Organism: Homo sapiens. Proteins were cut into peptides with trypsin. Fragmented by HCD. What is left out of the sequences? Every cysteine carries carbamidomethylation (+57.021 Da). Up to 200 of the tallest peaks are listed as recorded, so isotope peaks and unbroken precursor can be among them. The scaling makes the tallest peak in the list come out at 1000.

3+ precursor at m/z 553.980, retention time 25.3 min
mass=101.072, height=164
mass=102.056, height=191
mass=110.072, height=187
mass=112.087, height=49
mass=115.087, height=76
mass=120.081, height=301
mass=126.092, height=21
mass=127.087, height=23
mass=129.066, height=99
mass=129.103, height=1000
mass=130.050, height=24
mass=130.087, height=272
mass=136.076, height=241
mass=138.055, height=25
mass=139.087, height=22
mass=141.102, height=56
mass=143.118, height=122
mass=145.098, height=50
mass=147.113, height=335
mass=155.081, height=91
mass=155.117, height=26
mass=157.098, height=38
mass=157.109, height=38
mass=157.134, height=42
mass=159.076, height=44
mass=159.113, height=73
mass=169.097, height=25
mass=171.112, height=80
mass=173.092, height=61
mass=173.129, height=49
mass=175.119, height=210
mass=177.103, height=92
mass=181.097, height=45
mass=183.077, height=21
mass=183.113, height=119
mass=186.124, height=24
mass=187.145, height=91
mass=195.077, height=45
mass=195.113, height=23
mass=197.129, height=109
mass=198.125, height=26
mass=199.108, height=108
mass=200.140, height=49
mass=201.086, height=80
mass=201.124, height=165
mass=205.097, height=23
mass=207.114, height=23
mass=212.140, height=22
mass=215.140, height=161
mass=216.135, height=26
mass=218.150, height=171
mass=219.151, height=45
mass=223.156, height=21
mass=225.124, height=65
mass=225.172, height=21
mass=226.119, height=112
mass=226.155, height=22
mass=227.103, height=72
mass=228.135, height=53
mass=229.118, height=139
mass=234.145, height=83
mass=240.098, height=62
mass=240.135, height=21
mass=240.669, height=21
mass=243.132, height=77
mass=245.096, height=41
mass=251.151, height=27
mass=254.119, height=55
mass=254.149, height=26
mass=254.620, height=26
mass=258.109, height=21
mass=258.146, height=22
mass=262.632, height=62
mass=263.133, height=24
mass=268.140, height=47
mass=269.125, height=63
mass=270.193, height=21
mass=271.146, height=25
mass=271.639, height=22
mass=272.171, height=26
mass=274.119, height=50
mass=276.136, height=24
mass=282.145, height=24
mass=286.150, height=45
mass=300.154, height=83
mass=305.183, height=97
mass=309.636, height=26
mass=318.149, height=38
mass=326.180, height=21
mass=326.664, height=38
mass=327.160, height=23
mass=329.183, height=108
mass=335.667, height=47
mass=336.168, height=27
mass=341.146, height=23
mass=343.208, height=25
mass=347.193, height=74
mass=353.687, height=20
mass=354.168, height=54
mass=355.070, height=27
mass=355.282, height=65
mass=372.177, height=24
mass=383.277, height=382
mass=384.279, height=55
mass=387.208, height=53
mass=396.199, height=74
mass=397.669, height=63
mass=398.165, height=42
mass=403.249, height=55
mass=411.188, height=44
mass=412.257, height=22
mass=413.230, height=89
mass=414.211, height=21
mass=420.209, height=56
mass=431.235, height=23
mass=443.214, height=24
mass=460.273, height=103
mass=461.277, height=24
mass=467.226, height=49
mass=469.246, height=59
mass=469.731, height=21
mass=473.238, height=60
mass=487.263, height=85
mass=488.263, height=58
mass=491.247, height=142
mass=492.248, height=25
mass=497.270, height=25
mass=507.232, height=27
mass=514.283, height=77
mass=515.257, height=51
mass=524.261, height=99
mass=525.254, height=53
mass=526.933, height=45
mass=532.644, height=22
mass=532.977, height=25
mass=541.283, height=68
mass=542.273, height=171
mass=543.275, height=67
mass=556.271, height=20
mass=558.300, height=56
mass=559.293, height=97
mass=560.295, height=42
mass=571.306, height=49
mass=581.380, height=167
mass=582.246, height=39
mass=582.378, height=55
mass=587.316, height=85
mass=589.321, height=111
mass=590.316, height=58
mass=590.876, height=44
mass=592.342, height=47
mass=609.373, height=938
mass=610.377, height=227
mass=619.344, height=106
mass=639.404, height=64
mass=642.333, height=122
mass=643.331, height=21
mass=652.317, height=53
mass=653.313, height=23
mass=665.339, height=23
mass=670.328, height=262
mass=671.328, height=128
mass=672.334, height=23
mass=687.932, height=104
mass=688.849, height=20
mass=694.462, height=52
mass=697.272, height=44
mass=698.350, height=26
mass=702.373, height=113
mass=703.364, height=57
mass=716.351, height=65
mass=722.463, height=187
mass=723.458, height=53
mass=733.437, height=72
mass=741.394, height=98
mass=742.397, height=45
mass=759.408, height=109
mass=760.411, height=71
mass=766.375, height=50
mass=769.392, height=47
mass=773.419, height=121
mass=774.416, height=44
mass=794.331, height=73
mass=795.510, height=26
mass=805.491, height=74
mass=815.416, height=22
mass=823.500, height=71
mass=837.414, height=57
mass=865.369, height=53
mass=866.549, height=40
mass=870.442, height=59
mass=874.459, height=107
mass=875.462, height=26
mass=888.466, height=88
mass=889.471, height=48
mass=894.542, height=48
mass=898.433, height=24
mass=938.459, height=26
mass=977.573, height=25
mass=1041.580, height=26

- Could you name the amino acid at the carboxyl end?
  Lysine, i.e. K.

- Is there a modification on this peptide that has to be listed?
  Yes. The peptide carries the following: oxidation on M9.

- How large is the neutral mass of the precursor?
  The calculation (m/z − 1.00728) × 3 returns 1658.918 Da.

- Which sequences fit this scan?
  RIIPEITAM[Oxidation]KADASK
Confidence: probable, 90%

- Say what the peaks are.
  147.113 = y1, 234.145 = y2, 305.183 = y3, 420.209 = y4, 491.247 = y5, 619.344 = y6, 766.375 = y7, 837.414 = y8, 938.459 = y9, 469.731 = y9(2+), 270.193 = b2, 383.277 = b3, 240.669 = b4(2+), 609.373 = b5, 722.463 = b6, 823.500 = b7, 412.257 = b7(2+), 894.542 = b8, 1041.580 = b9, 129.103 = y1-H2O, 130.087 = y1-NH3, 216.135 = y2-H2O, 473.238 = y5-H2O, 773.419 = y8-CH4SO, 874.459 = y9-CH4SO, 127.087 = b2-NH3(2+), 592.342 = b5-NH3, 805.491 = b7-H2O, 403.249 = b7-H2O(2+), 977.573 = b9-CH4SO, 355.282 = a3, 581.380 = a5, 694.462 = a6, 795.510 = a7, 866.549 = a8, 532.644 = precursor-CH4SO(3+), 258.109 = internal-ADA, 102.056 = Imm-E, 112.087 = Imm-R-NH3, 384.279 = b3 13C, 492.248 = y5 13C, 532.977 = precursor-CH4SO(3+) 13C, 582.378 = a5 13C, 610.377 = b5 13C, 774.416 = y8-CH4SO 13C, 875.462 = y9-CH4SO 13C
Apparently also in the isolation window: ERQQQVEAVELEAK/3 at m/z 552.96, with 218.150 = y2, 286.150 = b2, 347.193 = y3, 414.211 = b3, 542.273 = b4, 589.321 = y5, 670.328 = b5, 769.392 = b6, 888.466 = y8, 898.433 = b7